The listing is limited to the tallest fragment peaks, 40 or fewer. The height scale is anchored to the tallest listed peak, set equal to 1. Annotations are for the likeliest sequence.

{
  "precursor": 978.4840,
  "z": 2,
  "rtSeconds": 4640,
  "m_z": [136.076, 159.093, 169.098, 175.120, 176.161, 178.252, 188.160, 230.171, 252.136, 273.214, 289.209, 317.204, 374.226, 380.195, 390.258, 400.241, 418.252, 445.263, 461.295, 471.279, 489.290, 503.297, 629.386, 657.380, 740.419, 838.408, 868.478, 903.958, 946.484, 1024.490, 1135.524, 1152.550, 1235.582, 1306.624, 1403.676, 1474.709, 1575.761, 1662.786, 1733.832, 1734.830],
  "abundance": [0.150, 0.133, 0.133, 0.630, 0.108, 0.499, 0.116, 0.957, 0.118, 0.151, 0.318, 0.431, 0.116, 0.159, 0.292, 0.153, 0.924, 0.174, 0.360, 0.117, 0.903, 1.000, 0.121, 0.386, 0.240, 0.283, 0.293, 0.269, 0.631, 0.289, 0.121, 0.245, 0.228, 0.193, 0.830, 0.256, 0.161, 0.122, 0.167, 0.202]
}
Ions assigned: {"136.076": "immonium Y", "159.093": "immonium W", "169.098": "internal-AP", "175.120": "y1+", "230.171": "whole tag", "289.209": "a1+", "317.204": "b1+", "390.258": "a2+", "400.241": "b2-H2O+", "418.252": "b2+", "461.295": "a3+", "471.279": "b3-H2O+", "489.290": "b3+", "503.297": "y4+", "629.386": "a5+", "657.380": "b5+", "740.419": "b6-CH4SO+", "838.408": "y7+", "868.478": "b7-CH4SO+", "946.484": "prec-CH4SO++", "1024.490": "y8+", "1135.524": "y9-NH3+", "1152.550": "y9+", "1235.582": "y10-CH4SO+", "1306.624": "y11-CH4SO+", "1403.676": "y12-CH4SO+", "1474.709": "y13-CH4SO+", "1575.761": "y14-CH4SO+"}
Proposed sequence: [+229.1629]-STAPAM[+15.9949]QWGYN[+0.9840]SLQR (fairly confident)
Modifications: a TMT 6/10/11-plex tag on the N-terminus, oxidation on M6 and deamidation on N11; Formula: C82[13C]4H131N22[15N]O27S; Matched intensity: 83%; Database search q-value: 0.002; Protein: Small ribosomal subunit protein uS12 (rpsL, B8G1W1); Residues: 19-33; Taxon: Desulfitobacterium hafniense; Measured neutral mass: 1954.953 Da; Order not shown by the fragments: P4-A5, G9-N11, S12-Q14

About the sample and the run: Organism of origin: Desulfitobacterium hafniense DCB-2. Sample conditions: strain: DCB-2; material: cells; extract: OFF-Gel peptide fraction; fraction: 07. The digest was prepared with trypsin. Fragmentation by HCD; spectra measured on Orbitrap Fusion Lumos.